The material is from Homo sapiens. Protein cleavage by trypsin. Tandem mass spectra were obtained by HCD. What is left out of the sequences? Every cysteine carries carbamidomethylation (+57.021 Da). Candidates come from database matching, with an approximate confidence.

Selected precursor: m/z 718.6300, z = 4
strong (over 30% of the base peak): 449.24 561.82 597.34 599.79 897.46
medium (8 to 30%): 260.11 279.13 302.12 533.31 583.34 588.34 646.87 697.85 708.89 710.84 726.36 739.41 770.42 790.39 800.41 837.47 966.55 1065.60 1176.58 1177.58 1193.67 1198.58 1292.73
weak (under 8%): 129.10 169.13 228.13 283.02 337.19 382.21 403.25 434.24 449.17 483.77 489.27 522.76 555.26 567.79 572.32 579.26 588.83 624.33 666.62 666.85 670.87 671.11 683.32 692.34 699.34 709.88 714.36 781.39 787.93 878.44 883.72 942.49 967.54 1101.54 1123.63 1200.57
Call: KAVQGGGATPVVGAVQGPVPGM[+15.9949]PPMTQAPR - near certain
Mods: oxidation on M22
Formula: C124H207N37O37S2
Mass error: +0.5 ppm
Bonds covered: 16 of 29
Source protein: U1 small nuclear ribonucleoprotein A (SNRPA, P09012)
Species: Homo sapiens
Precursor neutral mass: 2870.491 Da
Fragment annotation: 572.32 is y_5, 800.41 is y_7, 897.46 is y_8, 449.24 is y_8(2+), 522.76 is y_9(2+), 1101.54 is y_10, 1198.58 is y_11, 599.79 is y_11(2+), 697.85 is y_13(2+), 726.36 is y_14(2+), 790.39 is y_15(2+), 770.42 is b_9, 434.24 is b_10(2+), 966.55 is b_11, 483.77 is b_11(2+), 1065.60 is b_12, 533.31 is b_12(2+), 561.82 is b_13(2+), 1193.67 is b_14, 597.34 is b_14(2+), 1292.73 is b_15, 646.87 is b_15(2+), 739.41 is b_17(2+), 787.93 is b_18(2+), 837.47 is b_19(2+), 567.79 is y_11-CH4SO(2+), 781.39 is y_15-H2O(2+), 588.34 is b_14-H2O(2+), 588.83 is b_14-NH3(2+), 228.13 is internal VQ, 302.12 is internal PGM[+15.9949], 382.21 is internal VQGP, 555.26 is internal PPMTQ